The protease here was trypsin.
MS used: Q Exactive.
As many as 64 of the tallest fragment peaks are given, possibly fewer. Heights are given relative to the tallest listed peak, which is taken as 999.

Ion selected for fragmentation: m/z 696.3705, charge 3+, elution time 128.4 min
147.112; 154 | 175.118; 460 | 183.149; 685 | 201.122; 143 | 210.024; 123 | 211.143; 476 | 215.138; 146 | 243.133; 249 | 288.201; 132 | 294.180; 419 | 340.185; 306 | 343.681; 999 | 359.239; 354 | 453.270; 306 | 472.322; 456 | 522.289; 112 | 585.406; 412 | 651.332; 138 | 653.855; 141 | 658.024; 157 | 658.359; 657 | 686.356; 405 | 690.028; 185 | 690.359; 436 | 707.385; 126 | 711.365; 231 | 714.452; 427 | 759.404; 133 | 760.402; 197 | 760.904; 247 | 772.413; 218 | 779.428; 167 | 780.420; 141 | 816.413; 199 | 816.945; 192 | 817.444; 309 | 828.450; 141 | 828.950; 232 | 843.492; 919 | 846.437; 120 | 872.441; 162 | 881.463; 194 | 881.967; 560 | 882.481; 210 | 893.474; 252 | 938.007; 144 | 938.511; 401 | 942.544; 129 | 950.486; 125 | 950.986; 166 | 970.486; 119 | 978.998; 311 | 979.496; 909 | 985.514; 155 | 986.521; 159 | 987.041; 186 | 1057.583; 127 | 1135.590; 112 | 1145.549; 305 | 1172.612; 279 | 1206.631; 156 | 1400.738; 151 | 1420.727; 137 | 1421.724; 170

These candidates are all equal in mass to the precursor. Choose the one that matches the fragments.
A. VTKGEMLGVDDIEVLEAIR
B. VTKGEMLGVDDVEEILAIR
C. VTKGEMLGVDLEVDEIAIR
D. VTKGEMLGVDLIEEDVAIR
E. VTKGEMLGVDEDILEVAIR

Pick B, VTKGEMLGVDDVEEILAIR.

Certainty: very strong, 99%
Fragment ions:
175.118: y1 +R
288.201: y2 +I
359.239: y3 +A
472.322: y4 +L
585.406: y5 +I
714.452: y6 +E
843.492: y7 +E
1057.583: y9 +DV
1172.612: y10 +D
201.122: b2 +VT
759.404: b7
1145.549: b11
985.514: y18-H2O++
690.359: precursor-H2O+++
Probable co-eluting peptide: IPLELVDVADQLKEVEFK (3+), giving y1 147.112, b2 211.143, y2 294.180, b4 453.270, y4 522.289, y5 651.332, y6 779.428, y9 1135.590, y10 1206.631, y12 1420.727